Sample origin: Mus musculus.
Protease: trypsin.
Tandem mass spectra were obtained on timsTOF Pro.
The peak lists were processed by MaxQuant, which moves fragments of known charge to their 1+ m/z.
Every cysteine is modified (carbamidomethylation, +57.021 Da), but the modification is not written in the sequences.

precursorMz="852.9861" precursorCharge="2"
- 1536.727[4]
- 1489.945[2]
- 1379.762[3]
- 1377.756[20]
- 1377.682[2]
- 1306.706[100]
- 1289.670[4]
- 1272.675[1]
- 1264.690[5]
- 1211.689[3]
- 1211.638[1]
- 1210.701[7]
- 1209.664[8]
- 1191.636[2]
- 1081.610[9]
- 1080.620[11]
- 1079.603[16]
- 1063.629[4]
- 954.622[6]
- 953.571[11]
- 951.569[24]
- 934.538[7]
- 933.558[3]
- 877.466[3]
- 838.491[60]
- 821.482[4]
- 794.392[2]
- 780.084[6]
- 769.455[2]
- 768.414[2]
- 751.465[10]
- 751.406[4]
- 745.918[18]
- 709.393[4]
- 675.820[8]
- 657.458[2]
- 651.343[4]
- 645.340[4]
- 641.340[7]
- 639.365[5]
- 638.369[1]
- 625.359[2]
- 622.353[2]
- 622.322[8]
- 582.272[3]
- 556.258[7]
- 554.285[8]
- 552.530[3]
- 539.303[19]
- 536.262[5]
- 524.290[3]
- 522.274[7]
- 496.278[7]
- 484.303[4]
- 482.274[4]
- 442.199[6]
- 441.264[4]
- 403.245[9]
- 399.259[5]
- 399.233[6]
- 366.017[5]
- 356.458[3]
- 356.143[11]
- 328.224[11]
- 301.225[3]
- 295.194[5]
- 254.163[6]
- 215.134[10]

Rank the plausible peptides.
TLIAPEELSLVHNLR [almost certain, 99%]

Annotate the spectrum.
y4 at 539.303; y5 at 638.369; y6 at 751.465; y7 at 838.491; y8 at 951.569; y9 at 1080.620; y10 at 1209.664; y11 at 1306.706; y12 at 1377.756; y13^2 at 745.918; b3 at 328.224; b4 at 399.259; b6 at 625.359; b13^2 at 709.393; y4-17 at 522.274; y8-18 at 933.558; y8-17 at 934.538; y10-18 at 1191.636; y11-17 at 1289.670; y11-17^2 at 645.340; PEE internal at 356.143

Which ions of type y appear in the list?
y4, y5, y6, y7, y8, y9, y10, y11, y12 and y13.

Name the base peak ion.
Peak at m/z 1306.706, assigned y11: the last 11 residues (PEELSLVHNLR), charge 1+.

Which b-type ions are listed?
b3, b4, b6 and b13.